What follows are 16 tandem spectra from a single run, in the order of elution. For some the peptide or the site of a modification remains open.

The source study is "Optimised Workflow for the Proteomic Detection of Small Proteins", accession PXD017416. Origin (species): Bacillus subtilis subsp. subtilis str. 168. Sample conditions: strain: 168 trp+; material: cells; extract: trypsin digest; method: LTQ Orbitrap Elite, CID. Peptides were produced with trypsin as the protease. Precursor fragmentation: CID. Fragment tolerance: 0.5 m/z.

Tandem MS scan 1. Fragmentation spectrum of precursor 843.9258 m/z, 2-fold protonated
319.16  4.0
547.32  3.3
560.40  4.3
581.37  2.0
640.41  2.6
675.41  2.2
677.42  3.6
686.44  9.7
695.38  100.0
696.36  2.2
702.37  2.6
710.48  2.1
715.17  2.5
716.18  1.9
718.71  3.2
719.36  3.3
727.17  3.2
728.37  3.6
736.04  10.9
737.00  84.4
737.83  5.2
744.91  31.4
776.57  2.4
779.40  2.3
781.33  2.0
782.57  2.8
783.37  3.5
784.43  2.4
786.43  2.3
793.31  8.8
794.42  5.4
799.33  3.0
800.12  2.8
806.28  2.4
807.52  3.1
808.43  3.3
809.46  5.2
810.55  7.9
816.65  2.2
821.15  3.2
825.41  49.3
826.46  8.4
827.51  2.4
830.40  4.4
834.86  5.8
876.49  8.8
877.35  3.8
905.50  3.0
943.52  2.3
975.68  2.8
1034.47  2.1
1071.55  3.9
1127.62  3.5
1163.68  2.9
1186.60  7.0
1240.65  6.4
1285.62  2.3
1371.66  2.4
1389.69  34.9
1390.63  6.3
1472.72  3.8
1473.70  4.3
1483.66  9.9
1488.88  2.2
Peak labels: 319.16 is y3 +N[Deamidated]GK | 560.40 is y5 +IK | 675.41 is y6 +D | 776.57 is y7 +T | 905.50 is y8 +E | 1034.47 is y9 +E | 1163.68 is y10 +E | 1389.69 is y12 +PE | 695.38 is y12^2 | 1488.88 is y13 +V | 744.91 is y13^2 | 782.57 is b7 | 1127.62 is b10 +ETD | 1240.65 is b11 +I | 1483.66 is b13 +KN[Deamidated] | 1371.66 is y12-H2O | 686.44 is y12-H2O^2 | 736.04 is y13-H2O^2 | 1390.63 is y12 iso1
Putative peptide: VVVPEEEETDIKN[Deamidated]GK, 98%

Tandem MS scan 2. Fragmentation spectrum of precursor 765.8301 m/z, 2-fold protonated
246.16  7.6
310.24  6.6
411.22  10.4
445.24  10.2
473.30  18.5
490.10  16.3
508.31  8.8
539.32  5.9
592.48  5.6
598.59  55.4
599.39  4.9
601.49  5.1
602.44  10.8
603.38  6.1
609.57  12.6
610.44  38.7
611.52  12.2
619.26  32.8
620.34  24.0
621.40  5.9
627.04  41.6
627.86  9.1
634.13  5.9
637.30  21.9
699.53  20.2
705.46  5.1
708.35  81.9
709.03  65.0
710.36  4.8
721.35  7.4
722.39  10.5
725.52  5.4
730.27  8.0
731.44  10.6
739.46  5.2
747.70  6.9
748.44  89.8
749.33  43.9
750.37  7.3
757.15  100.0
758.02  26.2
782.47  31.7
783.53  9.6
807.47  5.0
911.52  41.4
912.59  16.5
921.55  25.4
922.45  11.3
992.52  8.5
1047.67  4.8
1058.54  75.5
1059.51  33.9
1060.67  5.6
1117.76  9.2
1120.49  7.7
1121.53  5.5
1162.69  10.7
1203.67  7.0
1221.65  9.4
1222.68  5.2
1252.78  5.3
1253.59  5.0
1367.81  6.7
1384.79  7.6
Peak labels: 310.24 is y2 +YK | 411.22 is y3 +T | 539.32 is y4 +Q | 610.44 is y5 +A | 725.52 is y6 +D | 782.47 is y7 +G | 911.52 is y8 +E | 1058.54 is y9 +F | 598.59 is y10^2 +H | 1252.78 is y11 +G | 627.04 is y11^2 | 708.35 is y12^2 +Y | 473.30 is b4 | 620.34 is b5 +F | 921.55 is b8 +EGD | 992.52 is b9 +A | 1120.49 is b10 +Q | 1221.65 is b11 +T | 1384.79 is b12 +Y | 699.53 is y12-H2O^2 | 731.44 is b6-H2O | 1203.67 is b11-H2O | 445.24 is a4 | 721.35 is a6 | 602.44 is b5-H2O or b11-H2O^2 | 757.15 is precursor-H2O^2 | 611.52 is y5 iso1 | 621.40 is b5 iso1 | 783.53 is y7 iso1 | 912.59 is y8 iso1 | 922.45 is b8 iso1 | 1059.51 is y9 iso1 | 1121.53 is b10 iso1 | 1222.68 is b11 iso1 | 1253.59 is y11 iso1
Putative peptide: N[Deamidated]YGHFEGDAQTYK, 95%

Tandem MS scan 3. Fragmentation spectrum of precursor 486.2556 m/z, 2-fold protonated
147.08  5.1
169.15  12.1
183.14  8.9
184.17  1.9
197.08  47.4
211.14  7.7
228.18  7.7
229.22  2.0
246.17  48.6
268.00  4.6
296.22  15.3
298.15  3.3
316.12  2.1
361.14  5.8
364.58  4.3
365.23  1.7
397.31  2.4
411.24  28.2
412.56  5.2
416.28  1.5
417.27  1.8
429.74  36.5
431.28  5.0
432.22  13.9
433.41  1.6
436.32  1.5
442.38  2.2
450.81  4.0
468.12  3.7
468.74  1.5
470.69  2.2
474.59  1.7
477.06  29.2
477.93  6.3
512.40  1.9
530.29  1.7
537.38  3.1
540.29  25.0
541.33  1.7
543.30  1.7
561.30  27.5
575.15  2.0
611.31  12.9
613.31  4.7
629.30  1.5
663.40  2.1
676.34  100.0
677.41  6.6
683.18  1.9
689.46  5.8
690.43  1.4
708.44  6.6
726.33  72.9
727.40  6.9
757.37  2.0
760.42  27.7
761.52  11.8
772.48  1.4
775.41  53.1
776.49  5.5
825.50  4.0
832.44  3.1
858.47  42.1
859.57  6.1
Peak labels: 147.08 is y1 +K | 246.17 is y2 +V | 361.14 is y3 +D | 432.22 is y4 +A | 561.30 is y5 +E | 676.34 is y6 +D | 775.41 is y7 +V | 832.44 is y8 +G | 197.08 is b2 +[Delta:H(2)C(2)]-LG | 296.22 is b3 +V | 411.24 is b4 +D | 540.29 is b5 +E | 611.31 is b6 +A | 726.33 is b7 +D | 825.50 is b8 +V | 228.18 is y2-H2O | 757.37 is y7-H2O | 708.44 is b7-H2O | 169.15 is a2 | 477.06 is precursor-H2O^2 | 433.41 is y4 iso1 | 541.33 is b5 iso1 | 677.41 is y6 iso1 | 727.40 is b7 iso1 | 776.49 is y7 iso1
Putative peptide: [Delta:H(2)C(2)]-LGVDEADVK, 85%; alternatively anything else, 15%

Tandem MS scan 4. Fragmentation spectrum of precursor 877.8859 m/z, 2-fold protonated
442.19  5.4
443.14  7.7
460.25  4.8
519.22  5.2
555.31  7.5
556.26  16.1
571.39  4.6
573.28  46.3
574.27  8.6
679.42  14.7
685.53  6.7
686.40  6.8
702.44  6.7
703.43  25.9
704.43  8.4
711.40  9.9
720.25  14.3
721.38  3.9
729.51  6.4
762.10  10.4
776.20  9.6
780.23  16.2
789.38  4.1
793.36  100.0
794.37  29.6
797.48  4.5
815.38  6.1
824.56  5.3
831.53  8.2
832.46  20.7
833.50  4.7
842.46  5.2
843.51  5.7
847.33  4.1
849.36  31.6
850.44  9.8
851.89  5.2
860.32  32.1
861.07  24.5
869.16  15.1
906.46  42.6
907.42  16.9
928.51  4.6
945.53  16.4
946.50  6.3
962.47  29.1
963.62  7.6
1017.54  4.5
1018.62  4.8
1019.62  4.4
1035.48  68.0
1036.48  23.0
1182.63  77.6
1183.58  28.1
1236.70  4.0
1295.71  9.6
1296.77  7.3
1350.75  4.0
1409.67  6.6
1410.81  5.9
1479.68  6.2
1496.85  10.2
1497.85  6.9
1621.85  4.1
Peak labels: 519.22 is y4 | 679.42 is y5 +C[Carbamidomethyl] | 793.36 is y6 +N | 906.46 is y7 +I | 1035.48 is y8 +E | 1182.63 is y9 +F | 1295.71 is y10 +L | 1409.67 is y11 +N | 1496.85 is y12 +S | 460.25 is b4 | 573.28 is b5 +L | 720.25 is b6 +F | 849.36 is b7 +E | 962.47 is b8 +I | 1236.70 is b10 +NC[Carbamidomethyl] | 1350.75 is b11 +N | 1017.54 is y8-H2O | 442.19 is b4-H2O | 443.14 is b4-NH3 | 555.31 is b5-H2O | 556.26 is b5-NH3 | 702.44 is b6-H2O | 703.43 is b6-NH3 | 831.53 is b7-H2O | 832.46 is b7-NH3 | 945.53 is b8-NH3 | 869.16 is precursor-H2O^2 | 574.27 is b5 iso1 | 704.43 is b6-NH3 iso1 | 721.38 is b6 iso1 | 794.37 is y6 iso1 | 833.50 is b7-NH3 iso1 | 850.44 is b7 iso1 | 907.42 is y7 iso1 | 946.50 is b8-NH3 iso1 | 963.62 is b8 iso1 | 1036.48 is y8 iso1 | 1183.58 is y9 iso1 | 1296.77 is y10 iso1 | 1410.81 is y11 iso1 | 1497.85 is y12 iso1
Putative peptide: [Carbamidomethyl]-SNSNLFEINC[Carbamidomethyl]NEEK, 65%; alternatively anything else, 35%

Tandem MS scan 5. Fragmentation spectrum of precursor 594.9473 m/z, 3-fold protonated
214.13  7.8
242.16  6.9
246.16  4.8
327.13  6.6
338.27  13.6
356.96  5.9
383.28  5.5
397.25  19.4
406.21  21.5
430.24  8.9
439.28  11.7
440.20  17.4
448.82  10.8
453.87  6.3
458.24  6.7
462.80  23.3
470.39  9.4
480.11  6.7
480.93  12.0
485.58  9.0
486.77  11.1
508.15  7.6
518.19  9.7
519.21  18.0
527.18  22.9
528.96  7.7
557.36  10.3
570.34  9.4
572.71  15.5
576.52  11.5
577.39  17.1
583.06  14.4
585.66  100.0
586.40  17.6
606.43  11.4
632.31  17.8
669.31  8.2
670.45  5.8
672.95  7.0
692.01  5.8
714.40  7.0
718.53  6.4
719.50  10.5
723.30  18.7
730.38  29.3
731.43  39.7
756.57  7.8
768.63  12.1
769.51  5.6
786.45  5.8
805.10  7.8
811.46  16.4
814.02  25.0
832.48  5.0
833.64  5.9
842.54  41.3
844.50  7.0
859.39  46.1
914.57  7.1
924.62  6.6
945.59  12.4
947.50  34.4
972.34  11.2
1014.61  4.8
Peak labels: 338.27 is y2 +YR | 439.28 is y3 +T | 570.34 is y4 +M | 730.38 is y5 +C[Carbamidomethyl] | 859.39 is y6 +E | 430.24 is y6^2 | 972.34 is y7 +I | 486.77 is y7^2 | 811.46 is b9 | 406.21 is b9^2 | 924.62 is b10 +I | 462.80 is b10^2 | 527.18 is b11^2 +E | 672.95 is b13^2 +C[Carbamidomethyl]M | 723.30 is b14^2 +T | 805.10 is b15^2 +Y | 383.28 is b4-NH3 | 440.20 is b5-NH3 | 397.25 is b9-H2O^2 | 453.87 is b10-H2O^2 | 714.40 is b14-H2O^2
Putative peptide: ARN[Deamidated]GGGPSLIEC[Carbamidomethyl]MTYR, 90%

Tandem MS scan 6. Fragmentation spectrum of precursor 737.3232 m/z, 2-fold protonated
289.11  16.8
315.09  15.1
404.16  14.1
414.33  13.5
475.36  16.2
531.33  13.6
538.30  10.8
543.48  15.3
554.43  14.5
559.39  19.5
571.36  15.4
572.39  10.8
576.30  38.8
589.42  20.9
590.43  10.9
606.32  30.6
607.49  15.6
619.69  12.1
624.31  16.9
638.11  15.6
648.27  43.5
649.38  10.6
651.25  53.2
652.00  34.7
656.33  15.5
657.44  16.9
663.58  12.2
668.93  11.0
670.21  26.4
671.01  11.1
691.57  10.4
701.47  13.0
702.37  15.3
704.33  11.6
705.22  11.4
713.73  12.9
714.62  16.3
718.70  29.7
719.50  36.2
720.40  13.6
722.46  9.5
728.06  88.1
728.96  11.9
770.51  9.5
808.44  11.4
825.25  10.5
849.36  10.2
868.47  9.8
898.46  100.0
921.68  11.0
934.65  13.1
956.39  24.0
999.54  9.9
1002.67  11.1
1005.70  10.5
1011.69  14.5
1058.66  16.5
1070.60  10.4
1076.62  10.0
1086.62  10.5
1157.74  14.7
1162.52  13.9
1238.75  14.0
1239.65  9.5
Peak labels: 289.11 is y2 +NR | 404.16 is y3 +N[Deamidated] | 475.36 is y4 +A | 606.32 is y5 +M | 898.46 is y7 +YE | 576.30 is b5 | 868.47 is b7 +YE | 999.54 is b8 +M | 1070.60 is b9 +A | 559.39 is b5-NH3 | 728.06 is precursor-H2O^2 | 607.49 is y5 iso1
Putative peptide: SFNNIYEMAN[Deamidated]NR, 70%; alternatively SFNNIYEMANN[Deamidated]R, 25%
These differ only in where the modification sits.

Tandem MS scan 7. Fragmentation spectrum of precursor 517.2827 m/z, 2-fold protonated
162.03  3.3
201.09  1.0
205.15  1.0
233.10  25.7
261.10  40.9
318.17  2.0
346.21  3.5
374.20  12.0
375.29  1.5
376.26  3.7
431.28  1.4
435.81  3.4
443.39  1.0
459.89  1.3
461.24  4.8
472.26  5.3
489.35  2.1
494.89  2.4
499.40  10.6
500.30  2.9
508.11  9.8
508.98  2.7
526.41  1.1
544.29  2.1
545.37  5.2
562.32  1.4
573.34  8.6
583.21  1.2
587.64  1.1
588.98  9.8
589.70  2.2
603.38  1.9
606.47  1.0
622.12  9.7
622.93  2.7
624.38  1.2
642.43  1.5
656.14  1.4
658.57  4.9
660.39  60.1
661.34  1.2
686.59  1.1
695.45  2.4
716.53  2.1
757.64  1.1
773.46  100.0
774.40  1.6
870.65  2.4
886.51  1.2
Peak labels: -
Putative peptide: none found

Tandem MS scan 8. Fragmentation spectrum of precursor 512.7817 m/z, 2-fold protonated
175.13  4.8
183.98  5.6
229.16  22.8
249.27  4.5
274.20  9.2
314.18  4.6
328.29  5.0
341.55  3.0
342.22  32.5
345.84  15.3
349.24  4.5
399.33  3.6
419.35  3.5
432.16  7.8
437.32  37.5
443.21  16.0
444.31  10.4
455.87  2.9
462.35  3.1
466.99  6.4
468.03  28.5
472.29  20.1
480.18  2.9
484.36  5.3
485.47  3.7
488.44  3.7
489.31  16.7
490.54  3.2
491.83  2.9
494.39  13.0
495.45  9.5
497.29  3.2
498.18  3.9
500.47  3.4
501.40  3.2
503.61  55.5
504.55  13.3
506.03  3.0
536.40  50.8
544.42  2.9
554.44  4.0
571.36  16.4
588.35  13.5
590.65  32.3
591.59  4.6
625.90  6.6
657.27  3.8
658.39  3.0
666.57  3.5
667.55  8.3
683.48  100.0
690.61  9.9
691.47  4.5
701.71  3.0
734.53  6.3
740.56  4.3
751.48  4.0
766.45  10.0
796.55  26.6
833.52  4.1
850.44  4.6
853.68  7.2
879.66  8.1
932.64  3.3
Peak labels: 175.13 is y1 +R | 274.20 is y2 +V | 437.32 is y3 +Y | 536.40 is y4 +V | 683.48 is y5 +F | 796.55 is y6 +L | 455.87 is y7^2 +N | 229.16 is b2 +[Carbamidomethyl]-GN | 342.22 is b3 +L | 489.31 is b4 +F | 588.35 is b5 +V | 751.48 is b6 +Y | 850.44 is b7 +V | 419.35 is y3-H2O | 472.29 is b4-NH3 | 571.36 is b5-NH3 | 833.52 is b7-NH3 | 314.18 is a3 | 503.61 is precursor-H2O^2
Putative peptide: [Carbamidomethyl]-GNLFVYVR, 65%; alternatively anything else, 35%

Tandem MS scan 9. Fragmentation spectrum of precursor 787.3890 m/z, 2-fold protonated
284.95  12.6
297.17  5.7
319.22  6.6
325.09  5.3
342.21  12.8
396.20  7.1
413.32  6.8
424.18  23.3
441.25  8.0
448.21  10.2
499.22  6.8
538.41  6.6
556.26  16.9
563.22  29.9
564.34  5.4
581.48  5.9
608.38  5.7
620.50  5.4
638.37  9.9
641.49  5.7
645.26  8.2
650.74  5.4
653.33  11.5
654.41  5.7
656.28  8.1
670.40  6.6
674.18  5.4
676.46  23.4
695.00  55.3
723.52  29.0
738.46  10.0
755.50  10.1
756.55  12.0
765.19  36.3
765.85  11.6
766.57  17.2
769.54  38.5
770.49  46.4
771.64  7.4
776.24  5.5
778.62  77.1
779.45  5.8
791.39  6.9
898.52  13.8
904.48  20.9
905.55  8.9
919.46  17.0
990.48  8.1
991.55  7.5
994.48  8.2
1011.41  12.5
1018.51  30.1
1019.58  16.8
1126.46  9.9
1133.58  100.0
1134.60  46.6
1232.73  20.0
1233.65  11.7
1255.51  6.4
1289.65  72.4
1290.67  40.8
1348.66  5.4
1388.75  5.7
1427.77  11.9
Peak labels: 319.22 is y3 +ATK | 448.21 is y4 +E | 563.22 is y5 +D | 676.46 is y6 +I | 791.39 is y7 +D | 396.20 is y7^2 | 904.48 is y8 +I | 1018.51 is y9 +N | 1133.58 is y10 +D | 1232.73 is y11 +V | 1289.65 is y12 +G | 645.26 is y12^2 | 1388.75 is y13 +V | 695.00 is y13^2 | 723.52 is y14^2 +G | 284.95 is b3 +[Carbamidomethyl]-AGV | 342.21 is b4 +G | 441.25 is b5 +V | 556.26 is b6 +D | 670.40 is b7 +N | 898.52 is b9 +ID | 1011.41 is b10 +I | 1126.46 is b11 +D | 1255.51 is b12 +E | 1427.77 is b14 +AT | 538.41 is b6-H2O | 653.33 is b7-NH3 | 994.48 is b10-NH3 | 413.32 is a5 | 755.50 is a8 | 778.62 is precursor-H2O^2 | 564.34 is y5 iso1 | 654.41 is b7-NH3 iso1 | 905.55 is y8 iso1 | 1019.58 is y9 iso1 | 1134.60 is y10 iso1 | 1233.65 is y11 iso1 | 1290.67 is y12 iso1
Putative peptide: [Carbamidomethyl]-AGVGVDNIDIDEATK, 80%; alternatively anything else, 20%

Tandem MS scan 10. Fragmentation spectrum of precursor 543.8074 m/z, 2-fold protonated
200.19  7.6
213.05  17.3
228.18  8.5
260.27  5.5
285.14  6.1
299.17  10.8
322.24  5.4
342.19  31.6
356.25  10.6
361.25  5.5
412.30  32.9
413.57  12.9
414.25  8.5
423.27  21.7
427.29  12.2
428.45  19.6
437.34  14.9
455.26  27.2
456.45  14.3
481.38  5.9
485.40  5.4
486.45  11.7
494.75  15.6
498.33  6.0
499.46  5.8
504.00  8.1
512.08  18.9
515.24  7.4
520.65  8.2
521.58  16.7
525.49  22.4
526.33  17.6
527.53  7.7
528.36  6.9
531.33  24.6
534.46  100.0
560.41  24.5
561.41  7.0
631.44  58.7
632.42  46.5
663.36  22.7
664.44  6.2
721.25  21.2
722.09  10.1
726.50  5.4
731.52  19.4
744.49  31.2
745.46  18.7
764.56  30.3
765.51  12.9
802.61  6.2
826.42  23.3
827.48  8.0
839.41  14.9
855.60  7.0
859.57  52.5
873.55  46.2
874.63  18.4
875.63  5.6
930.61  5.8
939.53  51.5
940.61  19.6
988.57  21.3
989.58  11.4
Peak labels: 361.25 is y2 +WR | 531.33 is y4 +GL | 632.42 is y5 +T | 731.52 is y6 +V | 802.61 is y7 +A | 859.57 is y8 +G | 930.61 is y9 +A | 228.18 is b2 +[Carbamidomethyl]-VA | 285.14 is b3 +G | 356.25 is b4 +A | 455.26 is b5 +V | 726.50 is b8 +TGL | 437.34 is b5-H2O | 200.19 is a2 | 427.29 is a5 | 534.46 is precursor-H2O^2
Putative peptide: [Carbamidomethyl]-VAGAVTGLWR, 65%; alternatively anything else, 35%

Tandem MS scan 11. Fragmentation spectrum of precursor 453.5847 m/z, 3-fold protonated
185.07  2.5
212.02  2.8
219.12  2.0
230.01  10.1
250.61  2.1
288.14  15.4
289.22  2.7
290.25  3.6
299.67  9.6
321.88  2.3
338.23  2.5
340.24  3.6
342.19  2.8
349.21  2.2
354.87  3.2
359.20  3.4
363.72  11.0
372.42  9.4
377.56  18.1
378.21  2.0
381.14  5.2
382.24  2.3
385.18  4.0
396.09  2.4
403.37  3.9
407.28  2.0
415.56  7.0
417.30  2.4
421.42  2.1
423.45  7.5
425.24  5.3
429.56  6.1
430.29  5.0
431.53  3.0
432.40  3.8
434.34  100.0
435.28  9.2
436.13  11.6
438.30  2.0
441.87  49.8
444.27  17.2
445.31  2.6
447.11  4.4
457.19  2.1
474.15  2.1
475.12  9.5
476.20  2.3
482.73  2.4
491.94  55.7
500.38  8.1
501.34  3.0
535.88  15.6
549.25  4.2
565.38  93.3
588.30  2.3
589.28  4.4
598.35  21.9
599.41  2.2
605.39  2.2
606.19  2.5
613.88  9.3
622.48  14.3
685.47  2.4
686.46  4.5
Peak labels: 430.29 is y4 | 598.35 is y6 +PA | 299.67 is y6^2 | 434.34 is y8^2 +LR | 491.94 is y9^2 +D | 565.38 is y10^2 +F | 622.48 is y11^2 +N | 230.01 is b2 +N[Deamidated]N | 212.02 is b2-H2O | 474.15 is b4-H2O | 475.12 is b4-NH3 | 377.56 is y10^3 or y7^2 | 476.20 is b4-NH3 iso1 | 599.41 is y6 iso1
Putative peptide: N[Deamidated]NFDLRPAGIIK, 60%; alternatively NN[Deamidated]FDLRPAGIIK, 40%
These differ only in where the modification sits.

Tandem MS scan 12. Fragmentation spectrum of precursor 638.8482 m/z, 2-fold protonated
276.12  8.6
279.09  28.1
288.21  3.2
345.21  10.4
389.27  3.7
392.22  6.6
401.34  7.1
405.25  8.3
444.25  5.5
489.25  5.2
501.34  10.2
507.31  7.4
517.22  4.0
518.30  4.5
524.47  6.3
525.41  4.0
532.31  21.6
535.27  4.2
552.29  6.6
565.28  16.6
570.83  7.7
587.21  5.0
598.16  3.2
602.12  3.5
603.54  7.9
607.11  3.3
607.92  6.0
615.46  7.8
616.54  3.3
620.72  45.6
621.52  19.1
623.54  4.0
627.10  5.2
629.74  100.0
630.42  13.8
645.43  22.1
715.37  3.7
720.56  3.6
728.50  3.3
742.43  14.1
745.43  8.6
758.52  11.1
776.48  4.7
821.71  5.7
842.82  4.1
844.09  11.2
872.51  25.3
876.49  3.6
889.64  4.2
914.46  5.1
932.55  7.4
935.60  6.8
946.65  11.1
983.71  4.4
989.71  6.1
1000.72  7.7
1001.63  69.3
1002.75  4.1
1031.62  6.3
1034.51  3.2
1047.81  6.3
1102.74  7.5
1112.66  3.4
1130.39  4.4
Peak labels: 345.21 is y3 +VVK | 444.25 is y4 +V | 501.34 is y5 +G | 742.43 is y7 +IQ | 889.64 is y8 +F | 946.65 is y9 +G | 535.27 is b5 | 776.48 is b7 +IQ | 932.55 is b9 +GV | 1031.62 is b10 +V | 872.51 is y8-NH3 | 517.22 is b5-H2O | 758.52 is b7-H2O | 914.46 is b9-H2O | 1112.66 is b11-H2O | 507.31 is a5 | 629.74 is precursor-H2O^2
Putative peptide: [Carbamidomethyl]-DGTGFIQGVVVK, 45%; alternatively D[Carbamidomethyl]GTGFIQGVVVK, 15%; alternatively anything else, 40%
These differ only in where the modification sits.

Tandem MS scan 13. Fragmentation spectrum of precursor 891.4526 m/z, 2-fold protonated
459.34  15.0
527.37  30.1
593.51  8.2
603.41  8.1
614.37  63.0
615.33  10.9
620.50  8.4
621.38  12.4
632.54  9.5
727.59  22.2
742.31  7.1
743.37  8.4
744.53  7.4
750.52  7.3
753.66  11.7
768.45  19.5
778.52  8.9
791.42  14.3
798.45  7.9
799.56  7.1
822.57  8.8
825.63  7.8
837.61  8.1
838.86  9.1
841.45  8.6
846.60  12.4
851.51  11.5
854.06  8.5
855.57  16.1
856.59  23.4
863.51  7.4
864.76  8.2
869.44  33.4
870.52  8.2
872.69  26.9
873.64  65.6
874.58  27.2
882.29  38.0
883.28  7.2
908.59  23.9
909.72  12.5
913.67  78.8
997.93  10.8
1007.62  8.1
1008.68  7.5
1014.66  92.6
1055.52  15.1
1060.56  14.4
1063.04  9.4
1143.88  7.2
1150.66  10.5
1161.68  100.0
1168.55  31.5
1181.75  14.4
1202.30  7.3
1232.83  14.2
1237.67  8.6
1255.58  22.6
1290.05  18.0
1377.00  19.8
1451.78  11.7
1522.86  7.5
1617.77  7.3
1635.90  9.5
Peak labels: 527.37 is y5 | 614.37 is y6 +S | 727.59 is y7 +I | 856.59 is y8 +E | 913.67 is y9 +G | 1014.66 is y10 +T | 1161.68 is y11 +F | 1232.83 is y12 +A | 753.66 is y15^2 +ESG | 621.38 is b6 | 768.45 is b7 +F | 869.44 is b8 +T | 1055.52 is b10 +GE | 1168.55 is b11 +I | 1255.58 is b12 +S | 1451.78 is b14 +PV | 1522.86 is b15 +A | 1635.90 is b16 +L | 1143.88 is y11-H2O | 603.41 is b6-H2O | 750.52 is b7-H2O | 851.51 is b8-H2O | 1150.66 is b11-H2O | 1237.67 is b12-H2O | 1617.77 is b16-H2O | 841.45 is a8 | 882.29 is precursor-H2O^2 | 615.33 is y6 iso1 | 870.52 is b8 iso1
Putative peptide: FEESGAFTGEISPVALK, 99%

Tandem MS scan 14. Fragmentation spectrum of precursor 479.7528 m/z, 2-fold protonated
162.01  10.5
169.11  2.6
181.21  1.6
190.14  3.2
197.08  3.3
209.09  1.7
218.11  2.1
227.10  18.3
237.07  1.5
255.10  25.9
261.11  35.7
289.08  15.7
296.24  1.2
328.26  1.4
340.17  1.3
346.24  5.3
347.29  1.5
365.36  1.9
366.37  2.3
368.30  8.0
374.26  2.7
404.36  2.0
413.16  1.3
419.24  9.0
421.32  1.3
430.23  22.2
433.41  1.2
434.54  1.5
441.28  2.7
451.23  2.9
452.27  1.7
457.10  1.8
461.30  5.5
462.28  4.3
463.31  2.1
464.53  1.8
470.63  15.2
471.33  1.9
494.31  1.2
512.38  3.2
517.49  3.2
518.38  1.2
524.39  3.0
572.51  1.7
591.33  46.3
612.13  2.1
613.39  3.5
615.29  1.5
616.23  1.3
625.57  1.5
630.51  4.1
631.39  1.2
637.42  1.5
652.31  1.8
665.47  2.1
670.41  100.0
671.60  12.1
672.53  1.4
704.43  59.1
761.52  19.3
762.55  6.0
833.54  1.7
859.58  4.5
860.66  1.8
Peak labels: 441.28 is y3 +FFK | 512.38 is y4 +A | 613.39 is y5 +T | 670.41 is y6 +G | 289.08 is b2 +[Delta:H(2)C(2)]-VY | 346.24 is b3 +G | 665.47 is b6 +TAF | 430.23 is b4-NH3 | 261.11 is a2 | 419.24 is a4 | 470.63 is precursor-H2O^2 | 671.60 is y6 iso1
Putative peptide: [Delta:H(2)C(2)]-VYGTAFFK, 50%; alternatively anything else, 50%

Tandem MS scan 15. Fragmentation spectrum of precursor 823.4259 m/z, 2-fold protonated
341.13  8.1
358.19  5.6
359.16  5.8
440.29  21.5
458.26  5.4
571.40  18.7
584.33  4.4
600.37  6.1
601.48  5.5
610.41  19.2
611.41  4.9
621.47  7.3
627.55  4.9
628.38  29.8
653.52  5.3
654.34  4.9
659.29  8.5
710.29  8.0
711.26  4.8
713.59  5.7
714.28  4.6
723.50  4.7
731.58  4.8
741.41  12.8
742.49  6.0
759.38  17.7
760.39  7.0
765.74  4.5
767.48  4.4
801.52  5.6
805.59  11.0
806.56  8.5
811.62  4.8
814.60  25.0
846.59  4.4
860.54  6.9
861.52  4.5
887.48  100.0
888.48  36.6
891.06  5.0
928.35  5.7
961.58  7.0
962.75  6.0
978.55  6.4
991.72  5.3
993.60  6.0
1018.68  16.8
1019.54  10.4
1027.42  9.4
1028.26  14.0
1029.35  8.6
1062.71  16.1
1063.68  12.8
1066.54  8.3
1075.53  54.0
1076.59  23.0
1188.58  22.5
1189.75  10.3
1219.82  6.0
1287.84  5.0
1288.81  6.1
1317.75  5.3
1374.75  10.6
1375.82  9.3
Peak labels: 659.29 is y6 | 887.48 is y8 +PM | 1018.68 is y9 +M | 1075.53 is y10 +G | 1188.58 is y11 +I | 1374.75 is y13 +SV | 359.16 is b3 +[Carbamidomethyl]-TIS | 458.26 is b4 +V | 571.40 is b5 +I | 628.38 is b6 +G | 759.38 is b7 +M | 341.13 is b3-H2O | 440.29 is b4-H2O | 610.41 is b6-H2O | 741.41 is b7-H2O | 600.37 is a6 | 814.60 is precursor-H2O^2 | 742.49 is b7-H2O iso1 | 760.39 is b7 iso1 | 888.48 is y8 iso1 | 1019.54 is y9 iso1 | 1076.59 is y10 iso1 | 1189.75 is y11 iso1 | 1375.82 is y13 iso1
Putative peptide: [Carbamidomethyl]-TISVIGMPMDLGQAR, 70%; alternatively anything else, 30%

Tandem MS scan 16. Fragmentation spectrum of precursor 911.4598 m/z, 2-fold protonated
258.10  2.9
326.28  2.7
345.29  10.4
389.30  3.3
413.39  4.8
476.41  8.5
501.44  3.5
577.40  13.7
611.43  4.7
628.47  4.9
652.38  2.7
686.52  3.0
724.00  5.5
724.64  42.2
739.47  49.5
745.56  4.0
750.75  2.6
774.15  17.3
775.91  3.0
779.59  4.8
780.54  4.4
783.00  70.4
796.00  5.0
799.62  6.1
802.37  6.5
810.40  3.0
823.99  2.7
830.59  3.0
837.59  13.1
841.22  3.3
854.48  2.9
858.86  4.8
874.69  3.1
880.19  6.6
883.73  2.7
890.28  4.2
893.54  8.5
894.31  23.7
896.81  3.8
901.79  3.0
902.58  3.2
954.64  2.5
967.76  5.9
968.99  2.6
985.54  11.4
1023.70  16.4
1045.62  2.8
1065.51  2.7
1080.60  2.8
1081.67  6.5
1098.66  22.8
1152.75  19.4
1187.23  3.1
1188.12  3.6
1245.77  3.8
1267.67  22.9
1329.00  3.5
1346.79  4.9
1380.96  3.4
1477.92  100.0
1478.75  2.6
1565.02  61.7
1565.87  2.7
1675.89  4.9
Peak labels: 389.30 is y3 +LEK | 476.41 is y4 +S | 577.40 is y5 +T | 724.64 is y6 +F | 837.59 is y7 +I | 1023.70 is y9 +DA | 1152.75 is y10 +E | 1267.67 is y11 +D | 1380.96 is y12 +L | 1477.92 is y13 +P | 739.47 is y13^2 | 1565.02 is y14 +S | 783.00 is y14^2 | 345.29 is b3 +[Carbamidomethyl]-SLS | 799.62 is b7 | 985.54 is b9 +DA | 1098.66 is b10 +I | 1245.77 is b11 +F | 1346.79 is b12 +T | 1675.89 is b15 +SLE | 774.15 is y14-H2O^2 | 830.59 is y15-H2O^2 | 652.38 is b6-H2O | 1080.60 is b10-H2O | 1081.67 is b10-NH3 | 902.58 is precursor-H2O^2 | 1478.75 is y13 iso1 | 1565.87 is y14 iso1
Putative peptide: [Carbamidomethyl]-SLSPLDEDAIFTSLEK, 50%; alternatively anything else, 50%